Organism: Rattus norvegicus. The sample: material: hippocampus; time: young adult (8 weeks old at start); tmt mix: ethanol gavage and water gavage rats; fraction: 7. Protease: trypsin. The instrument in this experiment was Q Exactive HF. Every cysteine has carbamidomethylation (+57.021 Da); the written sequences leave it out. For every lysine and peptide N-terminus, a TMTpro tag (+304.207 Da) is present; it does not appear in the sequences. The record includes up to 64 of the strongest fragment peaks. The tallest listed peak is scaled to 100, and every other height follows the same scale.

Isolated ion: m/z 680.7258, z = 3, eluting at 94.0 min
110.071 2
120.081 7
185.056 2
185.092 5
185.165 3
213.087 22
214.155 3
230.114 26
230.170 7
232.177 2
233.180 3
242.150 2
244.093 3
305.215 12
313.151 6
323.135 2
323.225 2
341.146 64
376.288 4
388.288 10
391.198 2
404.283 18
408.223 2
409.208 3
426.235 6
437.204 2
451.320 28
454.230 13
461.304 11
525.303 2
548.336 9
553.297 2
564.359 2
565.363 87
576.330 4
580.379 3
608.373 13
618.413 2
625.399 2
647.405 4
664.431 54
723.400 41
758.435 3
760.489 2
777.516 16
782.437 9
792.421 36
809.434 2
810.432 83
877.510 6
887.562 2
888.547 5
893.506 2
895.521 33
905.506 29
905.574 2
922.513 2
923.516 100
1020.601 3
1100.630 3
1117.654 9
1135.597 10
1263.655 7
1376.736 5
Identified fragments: 451.320 is y1 +K, 565.363 is y2 +N, 664.431 is y3 +V, 777.516 is y4 +L, 905.574 is y5 +Q, 1020.601 is y6 +D, 1117.654 is y7 +P, 404.283 is b1 +V, 461.304 is b2 +G, 608.373 is b3 +F, 723.400 is b4 +D, 810.432 is b5 +S, 923.516 is b6 +L, 1135.597 is b8 +PD, 1263.655 is b9 +Q, 1376.736 is b10 +L, 548.336 is y2-NH3, 647.405 is y3-NH3, 760.489 is y4-NH3, 888.547 is y5-NH3, 1100.630 is y7-NH3, 792.421 is b5-H2O, 905.506 is b6-H2O, 376.288 is a1, 580.379 is a3, 782.437 is a5, 895.521 is a6, 185.092 is int PD-CO, 213.087 is int PD, 214.155 is int QL-CO, 242.150 is int QL, 244.093 is int DQ, 341.146 is int PDQ, 454.230 is int LPDQ, 553.297 is int PDQLV, 120.081 is immonium F, 305.215 is tag ion
Likeliest peptide: VGFDSLPDQLVNK 0.99
Elemental formula: C80[13C]14H152N18[15N]4O27 | Monoisotopic mass: 2039.1548 Da | Bonds covered: 12 of 12 | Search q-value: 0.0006 | Cleavage: one end was not made by the enzyme